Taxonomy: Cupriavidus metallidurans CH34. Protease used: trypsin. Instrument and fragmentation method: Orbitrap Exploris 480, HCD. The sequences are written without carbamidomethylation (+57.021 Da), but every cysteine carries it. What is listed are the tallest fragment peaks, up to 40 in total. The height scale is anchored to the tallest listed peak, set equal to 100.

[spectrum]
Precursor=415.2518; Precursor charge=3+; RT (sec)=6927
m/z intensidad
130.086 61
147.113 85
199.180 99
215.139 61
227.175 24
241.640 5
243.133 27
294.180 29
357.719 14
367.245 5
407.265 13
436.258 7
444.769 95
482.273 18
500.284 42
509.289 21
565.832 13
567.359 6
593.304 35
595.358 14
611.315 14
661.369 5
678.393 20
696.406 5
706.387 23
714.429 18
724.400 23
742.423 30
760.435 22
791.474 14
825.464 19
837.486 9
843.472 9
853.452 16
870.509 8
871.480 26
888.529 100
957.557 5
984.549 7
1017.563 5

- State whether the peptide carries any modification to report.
  No, none to report.

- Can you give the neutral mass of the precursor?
  1242.734 Da, calculated as (m/z − 1.00728) × 3.

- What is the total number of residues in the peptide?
  It contains 10 residues.

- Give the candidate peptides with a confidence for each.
  * LLEPLRDLFK | 99%

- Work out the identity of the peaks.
  130.086 (y1-17), 147.113 (y1), 199.180 (a2), 215.139 (internal-LE-28), 227.175 (b2), 243.133 (internal-LE), 294.180 (y2), 367.245 (internal-PLR), 407.265 (y3), 436.258 (y7-17^2+), 444.769 (y7^2+), 482.273 (internal-PLRD), 500.284 (y8-18^2+), 509.289 (y8^2+), 565.832 (y9^2+), 595.358 (internal-PLRDL), 661.369 (y5-17), 678.393 (y5), 742.423 (internal-PLRDLF), 791.474 (y6), 837.486 (b7), 888.529 (y7), 1017.563 (y8)

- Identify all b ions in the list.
  b2 and b7.

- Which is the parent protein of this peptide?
  GMP synthase [glutamine-hydrolyzing] (guaA, Q1LND0), residues 367 to 376.

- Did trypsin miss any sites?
  1, located after R6.

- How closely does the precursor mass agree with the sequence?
  Computed m/z 415.2518, giving 0.0 ppm error.